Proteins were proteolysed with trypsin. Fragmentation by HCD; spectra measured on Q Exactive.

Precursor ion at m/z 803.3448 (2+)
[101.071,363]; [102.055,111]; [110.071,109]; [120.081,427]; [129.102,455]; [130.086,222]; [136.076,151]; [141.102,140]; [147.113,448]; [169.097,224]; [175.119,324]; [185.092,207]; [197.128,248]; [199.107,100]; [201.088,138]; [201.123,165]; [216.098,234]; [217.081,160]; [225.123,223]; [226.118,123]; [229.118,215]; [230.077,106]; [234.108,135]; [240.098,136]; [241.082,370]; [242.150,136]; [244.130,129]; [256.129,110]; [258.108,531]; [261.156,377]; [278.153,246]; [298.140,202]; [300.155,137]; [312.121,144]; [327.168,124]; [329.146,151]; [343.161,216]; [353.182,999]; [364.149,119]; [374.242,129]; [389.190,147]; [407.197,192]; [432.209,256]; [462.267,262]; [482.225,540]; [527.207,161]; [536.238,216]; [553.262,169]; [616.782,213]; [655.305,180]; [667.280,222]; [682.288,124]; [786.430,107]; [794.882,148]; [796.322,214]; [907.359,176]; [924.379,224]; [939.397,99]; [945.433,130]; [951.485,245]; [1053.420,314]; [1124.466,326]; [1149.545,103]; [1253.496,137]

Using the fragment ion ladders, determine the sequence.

Neutral mass 1604.675 Da (precursor m/z 803.3448, 2+).

y ladder from the C-terminus, baseline water + proton = 19.018:
y1 147.113: +128.095 = K
y2 278.153: +131.040 = M
y3 407.197: +129.044 = E
y4 536.238: +129.041 = E
y5 667.280: +131.042 = M
y6 796.322: +129.042 = E
y7 924.379: +128.057 = Q
y8 1053.420: +129.041 = E
y9 1124.466: +71.046 = A
y10 1253.496: +129.030 = E
Interval from the last y ion to the full peptide (MH+): 352.19 = a stretch that the mass alone does not identify

b ions in order from the N-terminus, measured from a proton (1.007):
b(n) 225.123: +224.116 = a stretch that the mass alone does not identify
b(n) 353.182: +128.059 = Q
b(n) 482.225: +129.043 = E
b(n) 553.262: +71.037 = A
b(n) 939.397: +386.135 = a stretch that the mass alone does not identify

These steps get as far as [224.116]QEAEQEMEEMK, leaving the gaps open.

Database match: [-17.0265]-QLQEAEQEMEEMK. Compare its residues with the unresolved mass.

224.116 Da is [-17.0265]-QL, whose residues add up to 224.116.
Total: 1604.670 Da calculated, 1604.675 Da from the precursor.

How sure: near certain
Fragment annotation:
- immonium Q, 101.071
- immonium E, 102.055
- y1-H2O, 129.102
- y1-NH3, 130.086
- y1, 147.113
- a2, 197.128
- b2, 225.123
- y2, 278.153
- int. QEA, 329.146
- b3, 353.182
- y3-H2O, 389.190
- y3, 407.197
- b4, 482.225
- y8++, 527.207
- y4, 536.238
- b5, 553.262
- y5, 667.280
- y11-H2O++, 682.288
- y6, 796.322
- y7-NH3, 907.359
- y7, 924.379
- b8, 939.397
- y8, 1053.420
- y9, 1124.466
- y10, 1253.496